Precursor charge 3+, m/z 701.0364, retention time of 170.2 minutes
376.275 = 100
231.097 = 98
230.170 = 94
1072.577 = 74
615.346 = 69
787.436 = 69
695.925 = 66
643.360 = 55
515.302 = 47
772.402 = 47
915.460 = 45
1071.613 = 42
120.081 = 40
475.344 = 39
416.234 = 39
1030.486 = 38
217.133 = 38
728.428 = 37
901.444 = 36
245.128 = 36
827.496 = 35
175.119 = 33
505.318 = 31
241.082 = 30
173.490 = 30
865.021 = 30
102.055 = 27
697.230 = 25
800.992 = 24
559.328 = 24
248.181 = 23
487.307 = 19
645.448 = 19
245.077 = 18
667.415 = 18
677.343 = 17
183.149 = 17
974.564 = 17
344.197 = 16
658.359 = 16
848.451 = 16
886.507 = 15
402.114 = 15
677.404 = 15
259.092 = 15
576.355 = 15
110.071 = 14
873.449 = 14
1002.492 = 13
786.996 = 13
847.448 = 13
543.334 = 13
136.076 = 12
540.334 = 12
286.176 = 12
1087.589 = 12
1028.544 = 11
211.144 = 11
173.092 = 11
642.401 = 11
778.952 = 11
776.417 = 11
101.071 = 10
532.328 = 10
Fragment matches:
y1+ +R	175.119
y5+	615.346
y6+ +L	728.428
y7+ +V	827.496
y8+ +F	974.564
y9+ +P	1071.613
b2+ +[TMT6plex]-GE	416.234
b3+ +V	515.302
b4+ +Q	643.360
b5+ +E	772.402
b6+ +E	901.444
b7+ +E	1030.486
a3+	487.307
a6+	873.449
a7+	1002.492
int PFV	344.197
int PFVLPL	667.415
immonium Q	101.071
immonium E	102.055
immonium F	120.081
cleaved tag	230.170
Peptide: [TMT6plex]-GEVQEEEPFVLPLTER
Confidence in the match: high, 99%
Could also be: none close
Theoretical neutral mass: 2100.0942 Da
Mass error: -3.2 ppm
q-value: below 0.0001
Precursor neutral mass: 2100.087 Da

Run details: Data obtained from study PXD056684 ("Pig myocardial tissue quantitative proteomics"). Source species: Sus scrofa domesticus. Experimental condition: strain: Large White; material: myocardial tissue. Digestion of the proteins employed trypsin. Spectra were recorded on Orbitrap Fusion using HCD fragmentation.